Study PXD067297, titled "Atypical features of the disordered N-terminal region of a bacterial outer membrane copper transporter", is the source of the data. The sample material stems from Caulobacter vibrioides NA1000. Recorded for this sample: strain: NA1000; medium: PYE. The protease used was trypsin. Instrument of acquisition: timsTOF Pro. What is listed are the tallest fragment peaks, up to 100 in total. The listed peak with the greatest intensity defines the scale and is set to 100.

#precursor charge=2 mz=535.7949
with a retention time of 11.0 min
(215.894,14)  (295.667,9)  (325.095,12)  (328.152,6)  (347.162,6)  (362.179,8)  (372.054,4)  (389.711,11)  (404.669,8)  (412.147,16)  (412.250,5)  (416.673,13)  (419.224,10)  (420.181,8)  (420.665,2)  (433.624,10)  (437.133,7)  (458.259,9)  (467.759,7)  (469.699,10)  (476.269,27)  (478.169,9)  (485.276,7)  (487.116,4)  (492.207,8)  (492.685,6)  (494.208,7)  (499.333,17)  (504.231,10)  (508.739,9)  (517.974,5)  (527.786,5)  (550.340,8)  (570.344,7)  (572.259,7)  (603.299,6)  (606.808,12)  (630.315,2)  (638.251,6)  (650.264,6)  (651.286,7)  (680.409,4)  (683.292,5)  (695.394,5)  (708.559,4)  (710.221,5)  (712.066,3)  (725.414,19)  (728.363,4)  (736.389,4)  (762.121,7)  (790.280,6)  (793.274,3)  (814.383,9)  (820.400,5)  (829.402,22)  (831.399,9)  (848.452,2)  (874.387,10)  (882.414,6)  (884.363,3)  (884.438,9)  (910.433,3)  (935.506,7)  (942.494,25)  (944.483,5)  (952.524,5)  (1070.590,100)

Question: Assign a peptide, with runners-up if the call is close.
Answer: KLTRPEPET (0.99)

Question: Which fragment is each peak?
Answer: 328.15 y3-H2O; 467.76 b8-NH3++; 476.27 b8++; 499.33 b4; 572.26 y5; 728.36 y6; 829.40 y7; 942.49 y8; 1070.59 prec

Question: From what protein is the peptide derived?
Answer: TonB-dependent receptor (CCNA_00210, A0A0H3C4Q2), residues 588 to 596.